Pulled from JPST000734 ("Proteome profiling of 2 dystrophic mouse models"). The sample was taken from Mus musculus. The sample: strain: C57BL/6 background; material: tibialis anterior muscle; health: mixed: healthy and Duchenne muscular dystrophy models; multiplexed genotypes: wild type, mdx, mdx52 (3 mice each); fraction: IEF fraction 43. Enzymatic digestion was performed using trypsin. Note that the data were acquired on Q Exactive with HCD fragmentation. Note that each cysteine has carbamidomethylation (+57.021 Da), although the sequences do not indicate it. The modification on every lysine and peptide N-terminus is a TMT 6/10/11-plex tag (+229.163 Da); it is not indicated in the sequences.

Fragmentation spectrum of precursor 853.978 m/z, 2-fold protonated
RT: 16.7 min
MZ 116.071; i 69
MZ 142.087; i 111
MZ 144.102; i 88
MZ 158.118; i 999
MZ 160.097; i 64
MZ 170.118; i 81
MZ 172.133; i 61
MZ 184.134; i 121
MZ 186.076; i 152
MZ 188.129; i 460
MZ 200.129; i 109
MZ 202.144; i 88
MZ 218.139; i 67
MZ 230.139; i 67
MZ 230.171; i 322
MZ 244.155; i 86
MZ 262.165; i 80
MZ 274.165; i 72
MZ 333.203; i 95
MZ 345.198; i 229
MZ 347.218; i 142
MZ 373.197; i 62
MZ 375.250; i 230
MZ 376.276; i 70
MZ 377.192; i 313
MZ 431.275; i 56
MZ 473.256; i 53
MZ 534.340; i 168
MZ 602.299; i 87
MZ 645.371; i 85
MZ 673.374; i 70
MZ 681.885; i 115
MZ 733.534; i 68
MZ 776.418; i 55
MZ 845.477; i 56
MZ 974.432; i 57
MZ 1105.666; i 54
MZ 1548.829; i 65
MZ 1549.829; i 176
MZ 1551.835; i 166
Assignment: DQEGGEEKK, probability 98%
PTMs: only the fixed ones; Molecular formula: C64[13C]12H126N15[15N]3O25; Explained intensity: 20%; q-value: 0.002; Residues whose order the peaks leave open: G4-E7
Peak assignments: 230.171: cleaved tag, 345.198: b_1, 376.276: y_1, 473.256: b_2, 602.299: b_3, 673.374: y_8-17(2+), 681.885: y_8(2+), 733.534: y_2, 974.432: b_7, 1105.666: y_6